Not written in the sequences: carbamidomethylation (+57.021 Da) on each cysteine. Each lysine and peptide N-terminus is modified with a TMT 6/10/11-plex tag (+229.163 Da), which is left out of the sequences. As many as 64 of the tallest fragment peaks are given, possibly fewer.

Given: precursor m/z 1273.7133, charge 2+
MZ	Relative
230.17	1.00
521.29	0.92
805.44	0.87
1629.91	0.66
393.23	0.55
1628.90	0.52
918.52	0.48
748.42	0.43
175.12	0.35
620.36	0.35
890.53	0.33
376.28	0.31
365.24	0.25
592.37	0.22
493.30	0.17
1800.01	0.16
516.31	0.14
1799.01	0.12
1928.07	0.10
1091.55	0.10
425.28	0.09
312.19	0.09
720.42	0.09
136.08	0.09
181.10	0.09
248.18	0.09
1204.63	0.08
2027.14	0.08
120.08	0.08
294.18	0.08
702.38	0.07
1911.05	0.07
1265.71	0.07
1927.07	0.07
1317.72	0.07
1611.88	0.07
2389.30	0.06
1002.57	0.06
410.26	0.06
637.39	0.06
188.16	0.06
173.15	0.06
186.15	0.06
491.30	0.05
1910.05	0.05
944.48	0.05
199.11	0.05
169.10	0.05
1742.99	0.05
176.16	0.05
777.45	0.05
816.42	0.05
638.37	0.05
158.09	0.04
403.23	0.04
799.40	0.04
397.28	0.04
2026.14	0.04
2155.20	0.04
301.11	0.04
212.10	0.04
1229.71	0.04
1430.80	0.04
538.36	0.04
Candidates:
#1 YQVQGIPTLLLFQNGELVER | 0.99
Modifications: only the fixed ones
Molecular formula: C114[13C]4H189N28[15N]O33
Precursor mass error: +0.5 ppm
Intensity explained: 88%
Backbone bonds with an ion: 16 of 19
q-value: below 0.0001
Annotation: immonium F at 120.08, immonium Y at 136.08, y1-NH3 at 158.09, y1 at 175.12, int. PT-H2O at 181.10, int. PT at 199.11, intact tag at 230.17, int. IPT-H2O at 294.18, int. NGE at 301.11, int. IPT at 312.19, a1 at 365.24, b1 at 393.23, y3 at 403.23, int. IPTL at 425.28, a2 at 493.30, y4 at 516.31, b2 at 521.29, int. PTLLL at 538.36, a3 at 592.37, b3 at 620.36, y6 at 702.38, a4 at 720.42, b4 at 748.42, a5 at 777.45, y7-NH3 at 799.40, b5 at 805.44, y7 at 816.42, a6 at 890.53, b6 at 918.52, y8 at 944.48, y9 at 1091.55, y10 at 1204.63, b9 at 1229.71, y11 at 1317.72, y12 at 1430.80, y14-NH3 at 1611.88, y14 at 1628.90, y14 isotope at 1629.91, y16 at 1799.01, y16 isotope at 1800.01, y17-NH3 at 1910.05, y17-NH3 isotope at 1911.05, y17 at 1927.07, y17 isotope at 1928.07, y18 at 2026.14, y18 isotope at 2027.14

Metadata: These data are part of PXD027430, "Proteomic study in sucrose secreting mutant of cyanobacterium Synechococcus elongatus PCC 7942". Sample source (organism): Synechococcus elongatus PCC 7942 = FACHB-805. Sample conditions: strain: PCC 7942. Proteolysis: trypsin. These spectra were measured on Q Exactive HF.